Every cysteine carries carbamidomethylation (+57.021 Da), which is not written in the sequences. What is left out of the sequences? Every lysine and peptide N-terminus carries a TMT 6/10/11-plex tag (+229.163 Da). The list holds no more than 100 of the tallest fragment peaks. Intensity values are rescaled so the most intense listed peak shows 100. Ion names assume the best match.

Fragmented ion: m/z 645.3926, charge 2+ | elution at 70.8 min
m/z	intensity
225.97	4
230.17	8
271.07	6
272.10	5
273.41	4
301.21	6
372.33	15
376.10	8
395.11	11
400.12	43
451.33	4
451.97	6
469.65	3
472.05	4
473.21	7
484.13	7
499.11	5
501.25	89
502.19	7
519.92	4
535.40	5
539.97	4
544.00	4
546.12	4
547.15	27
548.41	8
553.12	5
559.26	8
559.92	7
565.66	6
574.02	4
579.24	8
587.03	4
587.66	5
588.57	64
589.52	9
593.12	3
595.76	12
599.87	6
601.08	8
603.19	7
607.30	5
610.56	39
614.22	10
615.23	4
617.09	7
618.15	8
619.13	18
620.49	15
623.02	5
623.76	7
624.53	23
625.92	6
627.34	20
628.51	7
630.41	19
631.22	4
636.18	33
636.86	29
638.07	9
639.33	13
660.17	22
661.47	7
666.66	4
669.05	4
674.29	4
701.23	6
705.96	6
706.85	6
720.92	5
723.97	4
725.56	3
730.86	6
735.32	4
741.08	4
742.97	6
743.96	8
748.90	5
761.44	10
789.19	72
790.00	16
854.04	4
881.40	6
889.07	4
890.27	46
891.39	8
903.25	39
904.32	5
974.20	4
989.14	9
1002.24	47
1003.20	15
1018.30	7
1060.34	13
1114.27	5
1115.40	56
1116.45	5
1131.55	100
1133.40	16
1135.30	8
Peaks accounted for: [(395.11, "y6++"), (473.21, "a3"), (501.25, "b3"), (502.19, "b3 isotope"), (636.18, "p-H2O++"), (761.44, "b5"), (789.19, "y6"), (790.00, "y6 isotope"), (989.14, "y8"), (1002.24, "b7"), (1003.20, "b7 isotope"), (1115.40, "b8"), (1116.45, "b8 isotope")]
Candidate: ATVPYQLLR
Estimated confidence: moderate
Lower-ranked matches: AVTPYQLLR (very weak)
These differ by one swap of neighbours.
Observed mass: 1288.771 Da

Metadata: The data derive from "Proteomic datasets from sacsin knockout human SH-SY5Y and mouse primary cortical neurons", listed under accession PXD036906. Source species: Mus musculus. Proteins were digested with trypsin. Which fragmentation method? CID. MS2 resolution: low (0.5 m/z tolerance).